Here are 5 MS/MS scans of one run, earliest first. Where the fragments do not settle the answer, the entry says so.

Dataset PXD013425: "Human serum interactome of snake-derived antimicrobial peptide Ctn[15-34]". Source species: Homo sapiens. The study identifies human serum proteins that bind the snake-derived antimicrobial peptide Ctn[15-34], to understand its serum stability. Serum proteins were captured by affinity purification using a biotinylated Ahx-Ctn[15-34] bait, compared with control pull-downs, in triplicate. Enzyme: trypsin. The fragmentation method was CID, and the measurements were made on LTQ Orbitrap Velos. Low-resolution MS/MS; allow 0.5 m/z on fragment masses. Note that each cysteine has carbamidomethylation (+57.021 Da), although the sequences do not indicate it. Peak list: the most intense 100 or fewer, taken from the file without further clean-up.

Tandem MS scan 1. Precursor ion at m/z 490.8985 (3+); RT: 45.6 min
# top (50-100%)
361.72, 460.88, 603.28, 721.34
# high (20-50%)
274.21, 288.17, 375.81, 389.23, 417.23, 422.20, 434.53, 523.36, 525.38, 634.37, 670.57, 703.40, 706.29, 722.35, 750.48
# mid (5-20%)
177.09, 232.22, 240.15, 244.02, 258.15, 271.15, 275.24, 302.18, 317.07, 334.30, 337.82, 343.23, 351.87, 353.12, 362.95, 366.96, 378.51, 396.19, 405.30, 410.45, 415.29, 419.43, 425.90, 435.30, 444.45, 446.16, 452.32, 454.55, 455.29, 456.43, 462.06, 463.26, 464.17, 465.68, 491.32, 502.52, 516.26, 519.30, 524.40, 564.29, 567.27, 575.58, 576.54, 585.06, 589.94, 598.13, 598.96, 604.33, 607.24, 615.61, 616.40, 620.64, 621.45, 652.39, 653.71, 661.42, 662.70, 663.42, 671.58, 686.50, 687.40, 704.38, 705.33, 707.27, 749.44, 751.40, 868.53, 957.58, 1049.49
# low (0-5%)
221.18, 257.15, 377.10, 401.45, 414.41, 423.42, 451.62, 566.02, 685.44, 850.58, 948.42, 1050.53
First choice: MREWFSE(-h2o)TFQK, 0.55; alternatively MREWFS(-h2o)ETFQK, 0.30
The doubt is over which residue is modified.
Protein: Apolipoprotein C-I (APOC1, P02654)
Measured neutral mass: 1469.674 Da
Fragment assignments under the best match: 257.15 -> y2-H2O | 258.15 -> y2-NH3 | 271.15 -> b2-NH3 | 275.24 -> y2 | 288.17 -> b2 | 302.18 -> b4^2 | 375.81 -> b5^2 | 389.23 -> a3 | 417.23 -> b3 | 422.20 -> y3 | 425.90 -> y7-H2O^2 | 516.26 -> b8-H2O^2 | 523.36 -> y4 | 524.40 -> y4 13C | 525.38 -> b8^2 | 589.94 -> b9-H2O^2 | 598.96 -> b9^2 | 603.28 -> b4 | 604.33 -> b4 13C | 634.37 -> y5 | 662.70 -> b10^2 | 670.57 -> y10^2 | 703.40 -> y6-H2O | 704.38 -> y6-H2O 13C | 721.34 -> y6 | 722.35 -> y6 13C | 750.48 -> b5 | 751.40 -> b5 13C | 868.53 -> y7 | 948.42 -> b7 | 1049.49 -> b8 | 1050.53 -> b8 13C

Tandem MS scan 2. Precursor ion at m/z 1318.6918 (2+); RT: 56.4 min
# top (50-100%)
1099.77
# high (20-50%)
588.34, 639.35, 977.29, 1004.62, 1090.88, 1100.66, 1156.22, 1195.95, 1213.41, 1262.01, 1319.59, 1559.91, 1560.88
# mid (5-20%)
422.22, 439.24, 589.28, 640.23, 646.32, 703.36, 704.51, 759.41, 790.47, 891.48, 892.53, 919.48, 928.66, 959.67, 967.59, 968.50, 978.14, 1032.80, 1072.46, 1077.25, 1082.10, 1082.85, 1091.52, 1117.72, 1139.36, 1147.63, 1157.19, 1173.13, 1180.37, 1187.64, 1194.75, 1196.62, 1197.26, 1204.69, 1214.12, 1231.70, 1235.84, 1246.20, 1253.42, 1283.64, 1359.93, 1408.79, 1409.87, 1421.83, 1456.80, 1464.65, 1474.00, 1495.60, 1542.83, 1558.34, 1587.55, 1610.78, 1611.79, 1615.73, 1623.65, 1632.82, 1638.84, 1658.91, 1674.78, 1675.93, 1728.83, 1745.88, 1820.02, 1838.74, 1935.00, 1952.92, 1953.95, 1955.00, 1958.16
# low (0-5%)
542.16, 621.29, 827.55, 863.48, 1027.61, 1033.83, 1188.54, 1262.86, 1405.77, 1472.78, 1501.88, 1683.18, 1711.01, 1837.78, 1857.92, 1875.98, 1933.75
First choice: NPNLPPETVDSLKNILTSN(deam)NIDVK, 0.60; alternatively NPNLPPETVDSLKNILTSNN(deam)IDVK, 0.40
The doubt is over which residue is modified.
Protein: Apolipoprotein D (APOD, P05090)
Measured neutral mass: 2635.369 Da
Fragment assignments under the best match: 422.22 -> b4-NH3 | 439.24 -> b4 | 588.34 -> y5 | 589.28 -> y5 13C | 703.36 -> y6 | 790.47 -> y7 | 863.48 -> b8 | 891.48 -> y8 | 892.53 -> y8 13C | 967.59 -> b18^2 | 1004.62 -> y9 | 1099.77 -> y20^2 | 1117.72 -> y10 | 1147.63 -> b11-NH3 | 1156.22 -> y21^2 | 1213.41 -> y22^2 | 1231.70 -> y11 | 1262.01 -> y23^2 | 1359.93 -> y12 | 1405.77 -> b13 | 1472.78 -> y13 | 1501.88 -> b14-H2O | 1542.83 -> y14-NH3 | 1559.91 -> y14 | 1560.88 -> y14 13C | 1615.73 -> b15-NH3 | 1632.82 -> b15 | 1674.78 -> y15 | 1675.93 -> y15 13C | 1728.83 -> b16-NH3 | 1745.88 -> b16 | 1857.92 -> y17-NH3

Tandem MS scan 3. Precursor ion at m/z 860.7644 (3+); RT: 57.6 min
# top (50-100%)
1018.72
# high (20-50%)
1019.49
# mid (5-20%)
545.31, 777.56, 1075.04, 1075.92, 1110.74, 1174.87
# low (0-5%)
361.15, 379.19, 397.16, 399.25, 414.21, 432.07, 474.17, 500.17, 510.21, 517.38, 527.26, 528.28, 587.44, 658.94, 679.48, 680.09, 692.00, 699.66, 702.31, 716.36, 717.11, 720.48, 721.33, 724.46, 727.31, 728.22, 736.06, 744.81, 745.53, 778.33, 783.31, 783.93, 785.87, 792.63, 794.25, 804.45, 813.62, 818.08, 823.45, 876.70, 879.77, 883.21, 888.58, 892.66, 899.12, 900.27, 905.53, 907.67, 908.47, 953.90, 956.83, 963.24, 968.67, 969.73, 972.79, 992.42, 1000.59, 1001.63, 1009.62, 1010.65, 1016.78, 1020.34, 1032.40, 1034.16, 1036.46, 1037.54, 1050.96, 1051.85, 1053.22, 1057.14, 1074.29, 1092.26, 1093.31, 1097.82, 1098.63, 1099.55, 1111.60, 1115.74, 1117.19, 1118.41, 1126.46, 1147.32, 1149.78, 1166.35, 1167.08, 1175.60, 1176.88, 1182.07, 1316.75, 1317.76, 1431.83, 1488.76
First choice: TMQALPYSTVGN(deam)SNN(deam)YLHLSVLR, 0.60; alternatively TMQALPYSTVGN(deam)SN(deam)NYLHLSVLR, 0.15; alternatively TMQALPYSTVGNSN(deam)N(deam)YLHLSVLR, 0.15
The doubt is over which residue is modified.
Protein: Complement C3 (C3, P01024)
Measured neutral mass: 2579.271 Da
Fragment assignments under the best match: 414.21 -> b4-H2O | 432.07 -> b4 | 527.26 -> b5-H2O | 545.31 -> b5 | 679.48 -> y18^3 | 736.06 -> y13-H2O^2 | 744.81 -> y13^2 | 888.58 -> y16^2 | 1000.59 -> y8 | 1009.62 -> y18-H2O^2 | 1018.72 -> y18^2 | 1075.04 -> y19^2 | 1110.74 -> y20^2 | 1174.87 -> y21^2 | 1316.75 -> y11 | 1317.76 -> y11 13C

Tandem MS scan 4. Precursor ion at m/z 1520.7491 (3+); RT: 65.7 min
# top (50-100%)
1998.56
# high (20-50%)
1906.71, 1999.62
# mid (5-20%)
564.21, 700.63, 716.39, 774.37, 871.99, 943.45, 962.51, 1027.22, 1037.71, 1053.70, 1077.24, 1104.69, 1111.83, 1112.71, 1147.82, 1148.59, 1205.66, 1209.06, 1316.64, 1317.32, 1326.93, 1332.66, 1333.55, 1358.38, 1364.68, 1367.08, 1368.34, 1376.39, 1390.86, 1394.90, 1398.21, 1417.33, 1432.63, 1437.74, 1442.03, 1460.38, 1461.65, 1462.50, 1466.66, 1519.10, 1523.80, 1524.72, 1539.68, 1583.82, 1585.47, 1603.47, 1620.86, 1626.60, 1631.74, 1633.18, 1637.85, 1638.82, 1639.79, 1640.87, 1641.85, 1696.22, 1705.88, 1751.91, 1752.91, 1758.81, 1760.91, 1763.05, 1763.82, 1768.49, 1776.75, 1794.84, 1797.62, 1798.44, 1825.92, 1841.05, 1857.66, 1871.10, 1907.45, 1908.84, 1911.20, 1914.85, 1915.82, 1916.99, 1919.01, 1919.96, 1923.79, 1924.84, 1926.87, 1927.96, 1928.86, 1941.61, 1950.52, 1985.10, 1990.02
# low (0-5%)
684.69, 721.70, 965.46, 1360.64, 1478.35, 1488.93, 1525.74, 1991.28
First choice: HLIVTPSGCGEQNMIGMTPTVIAVHYLDETEQWEKFGLEK at M+2, 0.45; alternatively HLIVTPSGCGEQNMIGMTPTVIAVHYLDETEQ(deam)WEKFGLEK at M+1, 0.35; alternatively HLIVTPSGCGEQN(deam)MIGMTPTVIAVHYLDETEQWEKFGLEK at M+1, 0.05
Either deamidation, or the instrument picked a heavier isotope.
Protein: Complement C3 (C3, P01024)
Measured neutral mass: 4559.225 Da (M+2 peak)
Fragment assignments under the best match: 965.46 -> b9 | 1111.83 -> y18^2 | 1316.64 -> y22^2 | 1367.08 -> y23^2 | 1390.86 -> b37^3 | 1461.65 -> y25^2 | 1523.80 -> y12 | 1524.72 -> b14 | 1525.74 -> b14 13C | 1633.18 -> b30^2 | 1637.85 -> b15 | 1638.82 -> y13 | 1639.79 -> y13 13C | 1751.91 -> y14 | 1752.91 -> b32-H2O^2 | 1797.62 -> y31^2 | 1825.92 -> b17 | 1908.84 -> b18-H2O | 1914.85 -> y15 | 1915.82 -> y15 13C | 1926.87 -> b18 | 1927.96 -> b18 13C

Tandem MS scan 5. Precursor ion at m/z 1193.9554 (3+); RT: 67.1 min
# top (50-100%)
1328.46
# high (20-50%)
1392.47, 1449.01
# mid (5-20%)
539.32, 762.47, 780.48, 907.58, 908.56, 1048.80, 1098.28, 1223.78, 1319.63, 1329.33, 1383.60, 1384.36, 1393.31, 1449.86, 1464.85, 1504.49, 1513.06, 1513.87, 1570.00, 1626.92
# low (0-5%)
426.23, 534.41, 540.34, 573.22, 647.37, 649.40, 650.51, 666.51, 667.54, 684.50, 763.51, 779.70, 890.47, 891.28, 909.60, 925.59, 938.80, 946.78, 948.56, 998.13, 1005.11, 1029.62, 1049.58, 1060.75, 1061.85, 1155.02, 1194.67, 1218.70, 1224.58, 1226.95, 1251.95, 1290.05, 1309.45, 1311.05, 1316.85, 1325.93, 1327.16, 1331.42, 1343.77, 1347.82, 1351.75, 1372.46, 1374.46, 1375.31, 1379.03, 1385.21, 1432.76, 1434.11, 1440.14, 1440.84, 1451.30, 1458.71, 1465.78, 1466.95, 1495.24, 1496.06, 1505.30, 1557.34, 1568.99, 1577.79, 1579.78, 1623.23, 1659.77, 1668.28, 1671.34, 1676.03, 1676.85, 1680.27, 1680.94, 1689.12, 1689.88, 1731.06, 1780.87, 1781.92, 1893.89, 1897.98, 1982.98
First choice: QTVNLQLQPYSLVTTLNSDLKYNALDLTNN(deam)GK, 0.85; alternatively QTVNLQLQPYSLVTTLNSDLKYNALDLTN(deam)NGK, 0.10
The doubt is over which residue is modified.
Mods: deamidation on N30
Intensity explained: 55%
Protein: Apolipoprotein B-100 (APOB, P04114)
Measured neutral mass: 3578.844 Da
Residues whose order the peaks leave open: Q1-L5, P9-S11, N17-D19, N23-L25, T28-N30, G31-K32
Fragment assignments under the best match: 426.23 -> b4-NH3 | 534.41 -> y5 | 539.32 -> b5-NH3 | 540.34 -> b5-NH3 13C | 647.37 -> y6 | 666.51 -> b6-H2O | 762.47 -> y7 | 763.51 -> y7 13C | 780.48 -> b7-NH3 | 907.58 -> b8-H2O | 925.59 -> b8 | 1048.80 -> y19^2 | 1060.75 -> y10 | 1061.85 -> y10 13C | 1098.28 -> y20^2 | 1155.02 -> y21^2 | 1223.78 -> y11 | 1224.58 -> y11 13C | 1319.63 -> y24-H2O^2 or y24-NH3^2 | 1328.46 -> y24^2 | 1351.75 -> y12 | 1383.60 -> y25-H2O^2 or y25-NH3^2 | 1392.47 -> y25^2 | 1449.01 -> y26^2 | 1464.85 -> y13 | 1465.78 -> y13 13C | 1513.06 -> y27^2 | 1568.99 -> b14-NH3 | 1689.12 -> b30^2 | 1780.87 -> y16 | 1893.89 -> y17